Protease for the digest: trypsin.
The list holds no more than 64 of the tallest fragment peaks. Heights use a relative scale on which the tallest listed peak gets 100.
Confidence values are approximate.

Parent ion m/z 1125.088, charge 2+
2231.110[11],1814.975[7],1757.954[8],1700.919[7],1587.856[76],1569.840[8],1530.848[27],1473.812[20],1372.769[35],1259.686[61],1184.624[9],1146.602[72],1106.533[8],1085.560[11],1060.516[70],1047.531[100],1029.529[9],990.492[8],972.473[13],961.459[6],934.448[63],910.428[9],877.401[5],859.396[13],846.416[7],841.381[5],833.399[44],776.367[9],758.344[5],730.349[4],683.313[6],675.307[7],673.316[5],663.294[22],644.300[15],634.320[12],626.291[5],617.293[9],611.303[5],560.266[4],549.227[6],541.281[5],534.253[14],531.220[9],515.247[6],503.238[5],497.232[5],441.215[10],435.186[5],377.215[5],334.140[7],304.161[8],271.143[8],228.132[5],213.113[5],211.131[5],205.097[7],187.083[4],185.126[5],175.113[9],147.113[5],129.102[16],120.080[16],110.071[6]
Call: FGETGGLGGTLLVLTGIETEER, 99%
Molecular formula: C98H161N25O35
Bond coverage: 18 of 21
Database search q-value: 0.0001
Observed mass: 2248.161 Da
Residues the ladder does not order: F1-G2, T19-E20, E21-R22
Ions assigned:
1047.53 → y9
1587.86 → y15
1146.60 → y10
934.45 → y8
1259.69 → y11
833.40 → y7
1372.77 → y12
1530.85 → y14
663.29 → y5
1473.81 → b16
120.08 → immonium F
644.30 → b7-18
534.25 → y4
972.47 → b11-18
859.40 → b10-18
1085.56 → b12-18
1184.62 → b13-18
776.37 → b9
1029.53 → y9-18
531.22 → b6-18
1757.95 → y17
990.49 → b11
304.16 → y2
1569.84 → y15-18
1700.92 → y16
1814.98 → y18
205.10 → b2
334.14 → b3
549.23 → b6
758.34 → b9-18
877.40 → b10
228.13 → int(GGL)
435.19 → b4
187.08 → b2-18